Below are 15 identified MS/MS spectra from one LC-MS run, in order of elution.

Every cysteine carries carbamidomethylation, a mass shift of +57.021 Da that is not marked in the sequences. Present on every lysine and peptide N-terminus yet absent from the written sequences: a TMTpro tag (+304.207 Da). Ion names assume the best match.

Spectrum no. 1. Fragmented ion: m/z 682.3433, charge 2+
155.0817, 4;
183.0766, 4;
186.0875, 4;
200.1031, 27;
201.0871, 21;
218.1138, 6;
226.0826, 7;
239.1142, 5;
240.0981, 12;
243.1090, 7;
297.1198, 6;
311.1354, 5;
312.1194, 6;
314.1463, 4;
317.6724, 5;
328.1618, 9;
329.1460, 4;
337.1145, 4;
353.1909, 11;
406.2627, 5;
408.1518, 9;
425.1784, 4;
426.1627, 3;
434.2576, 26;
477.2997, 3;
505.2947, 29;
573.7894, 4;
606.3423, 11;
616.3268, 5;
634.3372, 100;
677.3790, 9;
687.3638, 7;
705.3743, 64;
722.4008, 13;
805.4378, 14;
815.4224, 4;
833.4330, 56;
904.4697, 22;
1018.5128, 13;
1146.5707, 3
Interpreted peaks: 218.1138 y(2) | 434.2576 b(1) | 505.2947 b(2) | 634.3372 b(3) | 705.3743 b(4) | 833.4330 b(5) | 904.4697 b(6) | 1018.5128 b(7) | 1146.5707 b(8) | 200.1031 y(2)-H2O | 201.0871 y(2)-NH3 | 328.1618 y(3)-H2O | 329.1460 y(3)-NH3 | 616.3268 b(3)-H2O | 687.3638 b(4)-H2O | 815.4224 b(5)-H2O | 406.2627 a(1) | 477.2997 a(2) | 606.3423 a(3) | 677.3790 a(4) | 805.4378 a(5) | 186.0875 internal AN | 243.1090 internal NQ | 314.1463 internal QAN
Best candidate: EAEAQANQQA
Estimated probability: 99%
Mass error: +1.5 ppm
Backbone bonds with an ion: 8 of 9

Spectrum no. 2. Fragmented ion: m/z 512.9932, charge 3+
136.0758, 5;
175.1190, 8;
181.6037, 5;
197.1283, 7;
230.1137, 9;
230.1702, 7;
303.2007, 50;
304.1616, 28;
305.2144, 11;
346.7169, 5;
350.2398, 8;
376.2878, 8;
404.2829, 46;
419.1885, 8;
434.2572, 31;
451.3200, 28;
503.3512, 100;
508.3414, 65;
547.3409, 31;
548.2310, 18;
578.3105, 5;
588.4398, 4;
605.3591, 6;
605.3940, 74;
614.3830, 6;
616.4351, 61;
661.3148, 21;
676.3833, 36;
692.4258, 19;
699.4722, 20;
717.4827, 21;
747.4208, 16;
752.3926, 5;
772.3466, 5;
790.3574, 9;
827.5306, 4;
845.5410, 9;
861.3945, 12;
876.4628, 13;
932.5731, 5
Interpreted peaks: 451.3200 y(1) | 508.3414 y(2) | 605.3940 y(3) | 303.2007 y(3) 2+ | 692.4258 y(4) | 346.7169 y(4) 2+ | 404.2829 b(1) | 503.3512 b(2) | 616.4351 b(3) | 717.4827 b(4) | 845.5410 b(5) | 932.5731 b(6) | 699.4722 b(4)-H2O | 827.5306 b(5)-H2O | 376.2878 a(1) | 588.4398 a(3) | 230.1137 internal TQ | 305.2144 intact tag
Best candidate: VVITQSPGK
Estimated probability: 99%
Mass error: +3.0 ppm
Backbone bonds with an ion: 8 of 8

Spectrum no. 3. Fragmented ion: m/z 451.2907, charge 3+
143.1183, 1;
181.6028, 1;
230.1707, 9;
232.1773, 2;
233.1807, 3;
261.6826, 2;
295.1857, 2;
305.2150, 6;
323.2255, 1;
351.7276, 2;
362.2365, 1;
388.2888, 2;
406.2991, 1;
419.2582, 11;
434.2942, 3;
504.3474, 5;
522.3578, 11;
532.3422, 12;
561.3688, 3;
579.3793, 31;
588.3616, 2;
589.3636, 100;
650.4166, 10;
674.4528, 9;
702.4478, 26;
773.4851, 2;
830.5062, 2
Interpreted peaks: 522.3578 y(2) | 261.6826 y(2) 2+ | 579.3793 y(3) | 650.4166 y(4) | 362.2365 b(1) | 419.2582 b(2) | 532.3422 b(3) | 589.3636 b(4) | 702.4478 b(5) | 773.4851 b(6) | 830.5062 b(7) | 434.2942 y(1)-NH3 | 561.3688 y(3)-H2O | 504.3474 a(3) | 674.4528 a(5) | 305.2150 intact tag
Best candidate: GGLGLAGAK
Estimated probability: 99%
Mass error: +1.7 ppm
Backbone bonds with an ion: 7 of 8

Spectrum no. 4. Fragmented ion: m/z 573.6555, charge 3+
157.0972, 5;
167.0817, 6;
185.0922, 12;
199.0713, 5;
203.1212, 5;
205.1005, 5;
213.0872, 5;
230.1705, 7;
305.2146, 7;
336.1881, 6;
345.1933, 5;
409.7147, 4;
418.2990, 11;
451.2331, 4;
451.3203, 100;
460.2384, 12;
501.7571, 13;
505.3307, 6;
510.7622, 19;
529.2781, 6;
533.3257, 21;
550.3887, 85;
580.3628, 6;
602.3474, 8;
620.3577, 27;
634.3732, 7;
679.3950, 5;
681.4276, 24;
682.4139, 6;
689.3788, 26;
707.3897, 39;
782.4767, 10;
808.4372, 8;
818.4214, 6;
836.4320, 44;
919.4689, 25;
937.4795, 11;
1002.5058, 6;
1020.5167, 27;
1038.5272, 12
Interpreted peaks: 451.3203 y(1) | 550.3887 y(2) | 681.4276 y(3) | 782.4767 y(4) | 418.2990 b(1) | 533.3257 b(2) | 620.3577 b(3) | 707.3897 b(4) | 836.4320 b(5) | 937.4795 b(6) | 1038.5272 b(7) | 602.3474 b(3)-H2O | 689.3788 b(4)-H2O | 818.4214 b(5)-H2O | 919.4689 b(6)-H2O | 1020.5167 b(7)-H2O | 505.3307 a(2) | 679.3950 a(4) | 808.4372 a(5) | 305.2146 intact tag
Best candidate: LDSSETTMVK
Estimated probability: 99%
Mass error: +1.7 ppm
Backbone bonds with an ion: 9 of 9

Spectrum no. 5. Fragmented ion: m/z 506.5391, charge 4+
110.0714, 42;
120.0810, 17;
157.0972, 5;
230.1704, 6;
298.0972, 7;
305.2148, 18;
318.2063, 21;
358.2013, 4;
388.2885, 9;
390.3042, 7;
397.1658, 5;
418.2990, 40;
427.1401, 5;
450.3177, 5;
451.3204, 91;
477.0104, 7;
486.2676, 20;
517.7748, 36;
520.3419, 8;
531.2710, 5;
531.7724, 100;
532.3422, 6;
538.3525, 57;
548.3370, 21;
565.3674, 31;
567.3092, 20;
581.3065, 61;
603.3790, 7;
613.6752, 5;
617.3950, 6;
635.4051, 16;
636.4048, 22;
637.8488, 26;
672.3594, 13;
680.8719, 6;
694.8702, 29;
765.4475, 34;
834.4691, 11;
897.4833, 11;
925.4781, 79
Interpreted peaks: 451.3204 y(1) | 538.3525 y(2) | 635.4051 y(3) | 318.2063 y(3) 2+ | 418.2990 b(1) | 565.3674 b(2) | 636.4048 b(3) | 765.4475 b(4) | 925.4781 b(5) | 531.7724 b(6) 2+ | 581.3065 b(7) 2+ | 637.8488 b(8) 2+ | 694.8702 b(9) 2+ | 520.3419 y(2)-H2O | 617.3950 y(3)-H2O | 390.3042 a(1) | 897.4833 a(5) | 298.0972 internal CH | 397.1658 internal CHV | 427.1401 internal ECH | 110.0714 H immonium | 120.0810 F immonium | 305.2148 intact tag
Best candidate: LFAECHVINPSK
Estimated probability: 99%
Mass error: +2.7 ppm
Backbone bonds with an ion: 11 of 11

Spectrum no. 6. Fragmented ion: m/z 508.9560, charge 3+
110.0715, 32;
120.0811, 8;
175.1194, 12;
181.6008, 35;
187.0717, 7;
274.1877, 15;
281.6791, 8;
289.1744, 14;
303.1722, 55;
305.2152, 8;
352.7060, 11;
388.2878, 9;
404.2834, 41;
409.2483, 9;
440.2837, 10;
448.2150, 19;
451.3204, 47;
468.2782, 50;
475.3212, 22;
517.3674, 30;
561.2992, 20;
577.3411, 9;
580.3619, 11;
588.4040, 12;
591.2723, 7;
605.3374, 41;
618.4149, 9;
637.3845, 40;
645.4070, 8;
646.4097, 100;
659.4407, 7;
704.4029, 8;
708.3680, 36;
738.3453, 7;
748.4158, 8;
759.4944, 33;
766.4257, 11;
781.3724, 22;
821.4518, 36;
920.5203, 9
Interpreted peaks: 175.1194 y(1) | 448.2150 y(4) | 561.2992 y(5) | 708.3680 y(6) | 821.4518 y(7) | 920.5203 y(8) | 468.2782 b(1) | 605.3374 b(2) | 303.1722 b(2) 2+ | 704.4029 b(3) | 352.7060 b(3) 2+ | 409.2483 b(4) 2+ | 440.2837 a(1) | 577.3411 a(2) | 110.0715 H immonium | 120.0811 F immonium | 305.2152 intact tag
Best candidate: YHVLFLGTDR
Estimated probability: 99%
Mass error: +2.7 ppm
Backbone bonds with an ion: 7 of 9

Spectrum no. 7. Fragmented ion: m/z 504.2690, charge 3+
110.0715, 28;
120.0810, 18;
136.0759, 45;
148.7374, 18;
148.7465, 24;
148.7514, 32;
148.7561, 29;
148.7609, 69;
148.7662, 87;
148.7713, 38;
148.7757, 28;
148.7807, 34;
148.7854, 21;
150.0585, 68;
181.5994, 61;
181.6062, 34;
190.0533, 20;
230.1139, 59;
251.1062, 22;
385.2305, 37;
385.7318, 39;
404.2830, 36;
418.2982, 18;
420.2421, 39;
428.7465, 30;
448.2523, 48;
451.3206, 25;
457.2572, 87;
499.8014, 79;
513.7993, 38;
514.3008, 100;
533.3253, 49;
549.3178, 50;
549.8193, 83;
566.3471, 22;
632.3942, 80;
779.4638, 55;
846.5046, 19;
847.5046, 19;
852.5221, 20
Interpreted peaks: 150.0585 y(1) | 251.1062 y(2) | 420.2421 b(1) | 533.3253 b(2) | 632.3942 b(3) | 385.2305 b(4) 2+ | 428.7465 b(5) 2+ | 457.2572 b(6) 2+ | 513.7993 b(7) 2+ | 549.3178 b(8) 2+ | 448.2523 b(6)-H2O 2+ | 110.0715 H immonium | 136.0759 Y immonium
Best candidate: DIVHSGLAYTM
Estimated probability: 99%
Mass error: +2.0 ppm
Backbone bonds with an ion: 10 of 10

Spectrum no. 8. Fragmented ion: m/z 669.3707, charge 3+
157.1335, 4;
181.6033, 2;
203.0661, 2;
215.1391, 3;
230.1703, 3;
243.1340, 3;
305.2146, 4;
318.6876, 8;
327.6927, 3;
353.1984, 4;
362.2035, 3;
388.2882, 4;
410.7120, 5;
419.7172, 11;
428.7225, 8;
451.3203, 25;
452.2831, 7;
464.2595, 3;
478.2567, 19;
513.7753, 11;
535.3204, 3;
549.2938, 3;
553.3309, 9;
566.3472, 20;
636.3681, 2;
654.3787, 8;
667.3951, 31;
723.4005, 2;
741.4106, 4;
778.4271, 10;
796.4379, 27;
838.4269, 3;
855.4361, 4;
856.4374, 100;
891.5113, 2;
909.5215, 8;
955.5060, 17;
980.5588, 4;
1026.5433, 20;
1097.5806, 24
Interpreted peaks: 451.3203 y(1) | 566.3472 y(2) | 667.3951 y(3) | 796.4379 y(4) | 909.5215 y(5) | 980.5588 y(6) | 452.2831 b(1) | 553.3309 b(2) | 654.3787 b(3) | 741.4106 b(4) | 856.4374 b(5) | 955.5060 b(6) | 1026.5433 b(7) | 1097.5806 b(8) | 778.4271 y(4)-H2O | 891.5113 y(5)-H2O | 535.3204 b(2)-H2O | 636.3681 b(3)-H2O | 723.4005 b(4)-H2O | 838.4269 b(5)-H2O | 203.0661 internal SD | 215.1391 internal IE-CO | 243.1340 internal IE | 305.2146 intact tag
Best candidate: FTTSDVAAIETDK
Estimated probability: 99%
Mass error: +1.9 ppm
Backbone bonds with an ion: 12 of 12

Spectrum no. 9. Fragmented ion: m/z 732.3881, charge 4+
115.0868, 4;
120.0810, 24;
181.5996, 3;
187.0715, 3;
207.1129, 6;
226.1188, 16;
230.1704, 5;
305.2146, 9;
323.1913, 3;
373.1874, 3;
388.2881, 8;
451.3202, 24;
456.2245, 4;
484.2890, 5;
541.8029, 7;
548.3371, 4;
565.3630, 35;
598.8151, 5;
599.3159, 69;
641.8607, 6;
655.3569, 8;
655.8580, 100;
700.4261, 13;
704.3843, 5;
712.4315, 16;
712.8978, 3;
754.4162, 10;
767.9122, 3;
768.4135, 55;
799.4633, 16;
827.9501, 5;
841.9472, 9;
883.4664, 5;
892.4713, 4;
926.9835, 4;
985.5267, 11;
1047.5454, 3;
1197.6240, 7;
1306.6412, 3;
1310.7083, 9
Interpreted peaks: 451.3202 y(1) | 565.3630 y(2) | 712.4315 y(3) | 799.4633 y(4) | 985.5267 y(6) | 484.2890 b(3) 2+ | 541.8029 b(4) 2+ | 1197.6240 b(5) | 599.3159 b(5) 2+ | 1310.7083 b(6) | 655.8580 b(6) 2+ | 704.3843 b(7) 2+ | 768.4135 b(8) 2+ | 841.9472 b(9) 2+ | 892.4713 b(10) 2+ | 548.3371 y(2)-NH3 | 883.4664 b(10)-H2O 2+ | 926.9835 b(11)-H2O 2+ | 187.0715 internal GE | 226.1188 internal PQ | 373.1874 internal PQF | 120.0810 F immonium | 305.2146 intact tag
Best candidate: DKDDDLPQFTSAGESFNK
Estimated probability: 99%
Mass error: +1.9 ppm
Backbone bonds with an ion: 13 of 17

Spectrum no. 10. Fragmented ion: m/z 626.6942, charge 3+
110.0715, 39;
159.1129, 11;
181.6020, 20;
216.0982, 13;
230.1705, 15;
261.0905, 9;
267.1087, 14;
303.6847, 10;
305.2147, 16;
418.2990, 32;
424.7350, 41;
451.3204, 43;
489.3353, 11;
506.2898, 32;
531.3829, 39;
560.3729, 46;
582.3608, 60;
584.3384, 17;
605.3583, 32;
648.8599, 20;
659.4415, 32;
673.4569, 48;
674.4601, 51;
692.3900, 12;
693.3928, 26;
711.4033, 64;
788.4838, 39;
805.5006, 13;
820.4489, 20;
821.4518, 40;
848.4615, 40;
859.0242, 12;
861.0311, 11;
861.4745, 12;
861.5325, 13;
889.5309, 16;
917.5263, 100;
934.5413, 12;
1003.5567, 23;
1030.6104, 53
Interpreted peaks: 451.3204 y(1) | 582.3608 y(2) | 711.4033 y(3) | 848.4615 y(4) | 424.7350 y(4) 2+ | 418.2990 b(1) | 531.3829 b(2) | 659.4415 b(3) | 788.4838 b(4) | 917.5263 b(5) | 1030.6104 b(6) | 584.3384 b(7) 2+ | 648.8599 b(8) 2+ | 693.3928 y(3)-H2O | 889.5309 a(5) | 261.0905 internal EM | 267.1087 internal HE | 110.0715 H immonium | 305.2147 intact tag
Best candidate: LLQEEIHEMK
Estimated probability: 99%
Mass error: +1.6 ppm
Backbone bonds with an ion: 9 of 9

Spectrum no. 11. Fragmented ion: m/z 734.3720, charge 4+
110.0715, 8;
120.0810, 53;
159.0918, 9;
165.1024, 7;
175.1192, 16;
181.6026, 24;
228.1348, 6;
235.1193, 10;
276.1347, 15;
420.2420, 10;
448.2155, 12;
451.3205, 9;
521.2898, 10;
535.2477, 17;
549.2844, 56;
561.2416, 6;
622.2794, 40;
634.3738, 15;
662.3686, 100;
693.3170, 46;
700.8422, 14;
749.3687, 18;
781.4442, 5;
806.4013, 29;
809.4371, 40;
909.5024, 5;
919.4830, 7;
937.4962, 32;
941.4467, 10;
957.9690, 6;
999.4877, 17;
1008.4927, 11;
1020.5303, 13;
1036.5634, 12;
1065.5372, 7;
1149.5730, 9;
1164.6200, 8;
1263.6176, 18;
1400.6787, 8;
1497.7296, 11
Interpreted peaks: 175.1192 y(1) | 448.2155 y(4) | 535.2477 y(5) | 622.2794 y(6) | 693.3170 y(7) | 806.4013 y(8) | 919.4830 y(9) | 1020.5303 y(10) | 1149.5730 y(11) | 1263.6176 y(12) | 1400.6787 y(13) | 700.8422 y(13) 2+ | 1497.7296 y(14) | 749.3687 y(14) 2+ | 999.4877 y(18) 2+ | 420.2420 b(1) | 549.2844 b(2) | 662.3686 b(3) | 809.4371 b(4) | 937.4962 b(5) | 1036.5634 b(6) | 1164.6200 b(7) | 957.9690 b(13) 2+ | 1008.4927 b(14) 2+ | 941.4467 y(17)-NH3 2+ | 521.2898 a(2) | 634.3738 a(3) | 781.4442 a(4) | 909.5024 a(5) | 228.1348 internal QV | 235.1193 internal PH | 276.1347 internal FQ | 110.0715 H immonium | 120.0810 F immonium | 159.0918 W immonium
Best candidate: DEIFQVQWSPHNETILASSGTDR
Estimated probability: 99%
Mass error: +3.7 ppm
Backbone bonds with an ion: 19 of 22

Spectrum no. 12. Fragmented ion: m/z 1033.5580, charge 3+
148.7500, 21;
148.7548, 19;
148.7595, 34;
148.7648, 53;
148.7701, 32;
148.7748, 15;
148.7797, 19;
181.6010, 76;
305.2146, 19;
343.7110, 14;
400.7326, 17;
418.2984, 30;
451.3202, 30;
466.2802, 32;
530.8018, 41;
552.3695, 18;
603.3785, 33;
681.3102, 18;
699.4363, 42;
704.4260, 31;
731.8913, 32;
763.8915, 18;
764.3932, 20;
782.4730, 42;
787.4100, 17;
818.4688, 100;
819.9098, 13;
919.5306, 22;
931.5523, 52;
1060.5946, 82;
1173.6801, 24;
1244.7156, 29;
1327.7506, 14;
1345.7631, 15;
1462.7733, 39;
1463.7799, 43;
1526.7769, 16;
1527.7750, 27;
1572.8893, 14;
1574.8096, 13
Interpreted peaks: 451.3202 y(1) | 552.3695 y(2) | 699.4363 y(3) | 1526.7769 y(10) | 763.8915 y(10) 2+ | 418.2984 b(1) | 603.3785 b(3) | 704.4260 b(4) | 818.4688 b(5) | 931.5523 b(6) | 1060.5946 b(7) | 1173.6801 b(8) | 1244.7156 b(9) | 1345.7631 b(10) | 1572.8893 b(12) | 782.4730 y(4)-CH4SO | 919.5306 y(5)-CH4SO | 1462.7733 y(10)-CH4SO | 731.8913 y(10)-CH4SO 2+ | 1327.7506 b(10)-H2O | 681.3102 internal PGQNFH | 305.2146 intact tag | 764.3932 y(10) 2+ iso1 | 1463.7799 y(10)-CH4SO iso1 | 1527.7750 y(10) iso1
Best candidate: LNATNIELATVQPGQNFHM[Oxidation]FTK
Estimated probability: 99%
Mass error: +0.2 ppm
Backbone bonds with an ion: 13 of 21

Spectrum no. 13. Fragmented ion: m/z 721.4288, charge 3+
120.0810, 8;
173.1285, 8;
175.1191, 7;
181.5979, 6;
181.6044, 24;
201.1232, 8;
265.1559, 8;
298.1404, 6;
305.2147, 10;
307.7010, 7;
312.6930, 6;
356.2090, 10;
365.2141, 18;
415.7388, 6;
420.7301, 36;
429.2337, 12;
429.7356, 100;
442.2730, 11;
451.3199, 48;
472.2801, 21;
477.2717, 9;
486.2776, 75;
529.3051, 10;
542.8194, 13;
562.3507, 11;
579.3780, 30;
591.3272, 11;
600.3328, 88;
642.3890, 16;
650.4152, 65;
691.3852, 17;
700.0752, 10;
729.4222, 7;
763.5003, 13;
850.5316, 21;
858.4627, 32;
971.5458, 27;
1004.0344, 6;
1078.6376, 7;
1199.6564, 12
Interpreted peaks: 451.3199 y(1) | 579.3780 y(2) | 650.4152 y(3) | 763.5003 y(4) | 850.5316 y(5) | 1078.6376 y(7) | 442.2730 b(1) | 529.3051 b(2) | 265.1559 b(2) 2+ | 642.3890 b(3) | 729.4222 b(4) | 365.2141 b(4) 2+ | 858.4627 b(5) | 429.7356 b(5) 2+ | 971.5458 b(6) | 486.2776 b(6) 2+ | 542.8194 b(7) 2+ | 1199.6564 b(8) | 600.3328 b(8) 2+ | 562.3507 y(2)-NH3 | 312.6930 b(3)-H2O 2+ | 356.2090 b(4)-H2O 2+ | 420.7301 b(5)-H2O 2+ | 477.2717 b(6)-H2O 2+ | 591.3272 b(8)-H2O 2+ | 691.3852 b(10)-H2O 2+ | 173.1285 internal SL-CO | 201.1232 internal SL | 429.2337 internal IDIS | 305.2147 intact tag
Best candidate: HSLSELIDISIAQK
Estimated probability: 99%
Mass error: +1.9 ppm
Backbone bonds with an ion: 13 of 13

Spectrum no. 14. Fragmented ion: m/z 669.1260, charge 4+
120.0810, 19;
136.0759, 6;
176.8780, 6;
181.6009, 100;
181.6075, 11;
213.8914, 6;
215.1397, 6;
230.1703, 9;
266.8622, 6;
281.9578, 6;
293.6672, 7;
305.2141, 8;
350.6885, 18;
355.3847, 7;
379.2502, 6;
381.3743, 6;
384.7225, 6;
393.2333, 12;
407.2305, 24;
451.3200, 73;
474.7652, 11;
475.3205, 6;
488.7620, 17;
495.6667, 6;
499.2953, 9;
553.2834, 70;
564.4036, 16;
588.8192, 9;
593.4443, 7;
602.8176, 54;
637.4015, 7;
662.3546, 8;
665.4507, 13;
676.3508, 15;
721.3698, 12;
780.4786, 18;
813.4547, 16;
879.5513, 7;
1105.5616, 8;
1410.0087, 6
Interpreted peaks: 451.3200 y(1) | 564.4036 y(2) | 665.4507 y(3) | 780.4786 y(4) | 879.5513 y(5) | 499.2953 b(2) | 293.6672 b(3) 2+ | 350.6885 b(4) 2+ | 813.4547 b(5) | 407.2305 b(5) 2+ | 488.7620 b(6) 2+ | 1105.5616 b(7) | 553.2834 b(7) 2+ | 602.8176 b(8) 2+ | 676.3508 b(9) 2+ | 215.1397 internal LT | 120.0810 F immonium | 136.0759 Y immonium | 305.2141 intact tag
Best candidate: GHSNIYEVFLTQTVDTLK
Estimated probability: 99%
Mass error: +2.9 ppm
Backbone bonds with an ion: 13 of 17

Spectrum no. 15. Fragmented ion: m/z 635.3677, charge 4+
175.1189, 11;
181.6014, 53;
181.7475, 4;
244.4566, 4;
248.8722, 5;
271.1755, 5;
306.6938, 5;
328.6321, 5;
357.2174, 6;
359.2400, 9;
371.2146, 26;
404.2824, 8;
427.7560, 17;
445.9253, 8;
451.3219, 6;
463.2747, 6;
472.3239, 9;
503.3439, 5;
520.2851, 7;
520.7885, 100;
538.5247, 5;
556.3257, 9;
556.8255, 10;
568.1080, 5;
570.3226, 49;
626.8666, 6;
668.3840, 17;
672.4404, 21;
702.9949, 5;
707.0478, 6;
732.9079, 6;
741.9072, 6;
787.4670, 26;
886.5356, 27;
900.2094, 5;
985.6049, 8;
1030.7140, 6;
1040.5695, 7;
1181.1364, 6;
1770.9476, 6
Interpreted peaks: 175.1189 y(1) | 359.2400 y(3) | 472.3239 y(4) | 672.4404 y(6) | 787.4670 y(7) | 886.5356 y(8) | 985.6049 y(9) | 404.2824 b(1) | 271.1755 b(2) 2+ | 306.6938 b(3) 2+ | 371.2146 b(4) 2+ | 427.7560 b(5) 2+ | 463.2747 b(6) 2+ | 1040.5695 b(7) | 520.7885 b(7) 2+ | 570.3226 b(8) 2+ | 626.8666 b(9) 2+ | 741.9072 b(11) 2+ | 668.3840 b(10)-H2O 2+ | 732.9079 b(11)-H2O 2+
Best candidate: VHAELADVLTEAVVDSILAIR
Estimated probability: 99%
Mass error: +1.1 ppm
Backbone bonds with an ion: 17 of 20

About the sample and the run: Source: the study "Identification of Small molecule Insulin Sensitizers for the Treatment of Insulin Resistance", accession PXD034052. Origin (species): Mus musculus. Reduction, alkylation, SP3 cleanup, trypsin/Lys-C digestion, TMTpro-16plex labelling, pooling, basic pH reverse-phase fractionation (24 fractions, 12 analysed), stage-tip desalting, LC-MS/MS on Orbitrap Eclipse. The sample: multiplex: pooled TMTpro-16plex channels of mixed experimental conditions. Digestion protease: trypsin. Spectra were recorded on Orbitrap Eclipse using HCD fragmentation.